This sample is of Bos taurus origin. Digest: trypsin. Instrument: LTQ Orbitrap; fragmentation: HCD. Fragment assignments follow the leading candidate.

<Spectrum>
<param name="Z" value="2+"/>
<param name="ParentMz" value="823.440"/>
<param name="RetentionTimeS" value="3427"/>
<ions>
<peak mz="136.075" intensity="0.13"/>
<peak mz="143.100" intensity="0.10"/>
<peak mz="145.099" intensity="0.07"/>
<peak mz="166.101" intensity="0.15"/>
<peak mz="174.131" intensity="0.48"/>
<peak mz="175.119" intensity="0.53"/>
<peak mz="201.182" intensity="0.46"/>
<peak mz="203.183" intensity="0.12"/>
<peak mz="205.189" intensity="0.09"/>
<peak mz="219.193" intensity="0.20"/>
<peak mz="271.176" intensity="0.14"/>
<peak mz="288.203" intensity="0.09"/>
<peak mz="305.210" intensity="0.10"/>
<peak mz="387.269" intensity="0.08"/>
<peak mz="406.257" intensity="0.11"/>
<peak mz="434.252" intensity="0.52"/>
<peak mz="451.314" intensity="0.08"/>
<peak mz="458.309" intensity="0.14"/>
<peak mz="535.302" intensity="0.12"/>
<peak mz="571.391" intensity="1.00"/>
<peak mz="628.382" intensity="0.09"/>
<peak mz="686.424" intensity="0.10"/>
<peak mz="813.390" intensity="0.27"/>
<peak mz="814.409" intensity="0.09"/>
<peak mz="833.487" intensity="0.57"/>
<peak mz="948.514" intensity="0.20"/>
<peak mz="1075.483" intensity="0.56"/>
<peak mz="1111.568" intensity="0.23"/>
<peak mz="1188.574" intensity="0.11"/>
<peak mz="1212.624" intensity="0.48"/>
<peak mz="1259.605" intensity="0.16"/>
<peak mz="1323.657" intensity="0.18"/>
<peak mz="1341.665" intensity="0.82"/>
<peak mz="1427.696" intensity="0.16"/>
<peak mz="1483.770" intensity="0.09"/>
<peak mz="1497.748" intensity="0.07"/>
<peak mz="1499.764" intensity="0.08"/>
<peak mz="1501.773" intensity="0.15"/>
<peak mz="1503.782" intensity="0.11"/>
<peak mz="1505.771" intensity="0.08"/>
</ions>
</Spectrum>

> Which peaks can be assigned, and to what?
y_1 +R (175.12), y_2 +L (288.20), y_3 +V (387.27), y_4 +A (458.31), y_5 +I (571.39), y_6 +D (686.42), y_7 +F (833.49), y_8 +D (948.51), y_9 +Y (1111.57), y_10 +T (1212.62), b_1 +[+304.2054]-E (434.25), b_2 +T (535.30), b_4 +YD (813.39), b_6 +FD (1075.48), b_7 +I (1188.57), b_8 +A (1259.61), y_2-NH3 (271.18), a_1 (406.26), Y immonium (136.08), tag ion (305.21)

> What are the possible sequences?
[+304.2054]-ETYDFDIAVLR, 0.99

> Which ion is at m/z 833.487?
The annotation at m/z 833.487 is y_7, which stands for the last 7 residues (FDIAVLR), charge 1+.

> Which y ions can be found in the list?
y1, y2, y3, y4, y5, y6, y7, y8, y9 and y10.